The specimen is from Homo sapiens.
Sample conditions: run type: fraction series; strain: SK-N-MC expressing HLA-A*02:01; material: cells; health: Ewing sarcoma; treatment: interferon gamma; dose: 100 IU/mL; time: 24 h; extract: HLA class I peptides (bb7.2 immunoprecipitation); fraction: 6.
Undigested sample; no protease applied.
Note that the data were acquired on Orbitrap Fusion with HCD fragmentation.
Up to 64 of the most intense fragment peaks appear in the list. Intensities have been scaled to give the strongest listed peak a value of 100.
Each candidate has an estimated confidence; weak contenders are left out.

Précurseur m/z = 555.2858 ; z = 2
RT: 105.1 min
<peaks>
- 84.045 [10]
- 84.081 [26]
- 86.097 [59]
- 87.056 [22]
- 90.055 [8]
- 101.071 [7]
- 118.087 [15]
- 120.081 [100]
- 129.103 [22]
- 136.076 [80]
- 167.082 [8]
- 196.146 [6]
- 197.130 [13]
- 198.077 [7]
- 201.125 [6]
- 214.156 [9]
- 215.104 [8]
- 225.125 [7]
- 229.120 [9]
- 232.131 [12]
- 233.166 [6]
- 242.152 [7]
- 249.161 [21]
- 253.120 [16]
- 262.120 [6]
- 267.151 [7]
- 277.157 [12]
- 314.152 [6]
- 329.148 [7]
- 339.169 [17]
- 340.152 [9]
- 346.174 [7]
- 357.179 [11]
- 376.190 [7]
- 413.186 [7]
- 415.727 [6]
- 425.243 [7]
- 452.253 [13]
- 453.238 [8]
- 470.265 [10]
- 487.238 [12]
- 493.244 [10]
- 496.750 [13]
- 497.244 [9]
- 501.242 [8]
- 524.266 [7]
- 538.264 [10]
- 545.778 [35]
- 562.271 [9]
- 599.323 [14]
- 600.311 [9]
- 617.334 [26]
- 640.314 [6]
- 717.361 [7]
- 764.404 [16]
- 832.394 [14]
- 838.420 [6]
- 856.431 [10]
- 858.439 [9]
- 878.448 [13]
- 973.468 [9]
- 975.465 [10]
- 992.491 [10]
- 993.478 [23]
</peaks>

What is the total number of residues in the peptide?
Residues: 9.

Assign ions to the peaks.
118.087 is y1; 232.131 is y2; 346.174 is y3; 493.244 is y4; 640.314 is y5; 242.152 is b2; 357.179 is b3; 470.265 is b4; 617.334 is b5; 764.404 is b6; 878.448 is b7; 992.491 is b8; 215.104 is y2-NH3; 329.148 is y3-NH3; 225.125 is b2-NH3; 339.169 is b3-H2O; 340.152 is b3-NH3; 452.253 is b4-H2O; 453.238 is b4-NH3; 599.323 is b5-H2O; 600.311 is b5-NH3; 975.465 is b8-NH3; 101.071 is a1; 214.156 is a2; 201.125 is int(LD-CO); 229.120 is int(LD); 262.120 is int(FN); 376.190 is int(DLF); 84.045 is Q-NH3 immonium; 86.097 is L/I immonium; 87.056 is N immonium; 120.081 is F immonium

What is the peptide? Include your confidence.
QLDLFFNNV
Confidence: 99%
Not ruled out: none found

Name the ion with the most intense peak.
The m/z 120.081 peak is F immonium, meaning the immonium ion of phenylalanine.

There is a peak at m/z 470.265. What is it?
For m/z 470.265, the assignment is b4: the first 4 residues (QLDL), charge 1+.

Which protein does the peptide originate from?
Protein virilizer homolog (VIRMA, Q69YN4), residues 68 to 76.